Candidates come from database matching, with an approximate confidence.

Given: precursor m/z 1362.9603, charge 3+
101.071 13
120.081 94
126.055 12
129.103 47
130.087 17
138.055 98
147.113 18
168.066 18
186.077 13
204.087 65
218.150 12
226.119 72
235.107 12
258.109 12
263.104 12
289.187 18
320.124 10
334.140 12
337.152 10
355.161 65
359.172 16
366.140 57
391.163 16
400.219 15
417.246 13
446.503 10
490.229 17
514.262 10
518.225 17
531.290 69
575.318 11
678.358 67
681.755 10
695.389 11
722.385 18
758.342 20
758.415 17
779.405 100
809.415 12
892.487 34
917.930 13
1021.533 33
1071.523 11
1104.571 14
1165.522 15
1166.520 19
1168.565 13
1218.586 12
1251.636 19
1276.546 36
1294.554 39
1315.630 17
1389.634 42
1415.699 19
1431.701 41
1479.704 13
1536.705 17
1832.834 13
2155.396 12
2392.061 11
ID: KIFGEFSSSSFGDFQTVFDQPQEYFM[+15.9949]ELTFNQAAK
How sure: near certain
Molecular formula: C188H264N42O59S; Calculated monoisotopic mass: 4085.8670 Da; Precursor mass error: -1.9 ppm; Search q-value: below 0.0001; Protein match: DnaJ homolog subfamily A member 3, mitochondrial (DNAJA3, Q96EY1); Residues: 188-222; Order taken from the database: K1-E5, S8-D13, Q15-Q20, P21-Y24
Peak annotations: imm Q (101.07) | imm F (120.08) | y1-H2O (129.10) | y1-NH3 (130.09) | y1 (147.11) | y2 (218.15) | internal QP (226.12) | internal FS (235.11) | internal QE (258.11) | internal DF (263.10) | y3 (289.19) | internal FGD (320.12) | internal FGE (334.14) | internal PQE-H2O (337.15) | internal PQE (355.16) | internal DFQ (391.16) | y4-NH3 (400.22) | y4 (417.25) | internal VFDQ (490.23) | y5-NH3 (514.26) | internal PQEY (518.23) | y5 (531.29) | b5 (575.32) | y6 (678.36) | b6 (722.39) | y7 (779.41) | b7 (809.42) | y8 (892.49) | y9 (1021.53) | y10-CH4SO (1104.57) | y10 (1168.57) | y11-CH4SO (1251.64) | y11 (1315.63) | b13 (1389.63) | b14 (1536.71) | y15 (1832.83)

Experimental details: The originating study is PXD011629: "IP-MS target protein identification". Antibody cross-linked to CNBr-activated Sepharose 4B, pull-down from membrane or nuclear extracts; target band excised from Coomassie-stained SDS-PAGE, in-gel digested; LC-MS/MS on Q Exactive or LTQ Orbitrap Velos. Conditions of this sample: material: SDS-PAGE gel band of immunoprecipitate; treatment: immunoprecipitation with monoclonal antibody; extract: antibody pull-down, in-gel digest. Proteins were cut into peptides with trypsin. Fragmentation method: HCD.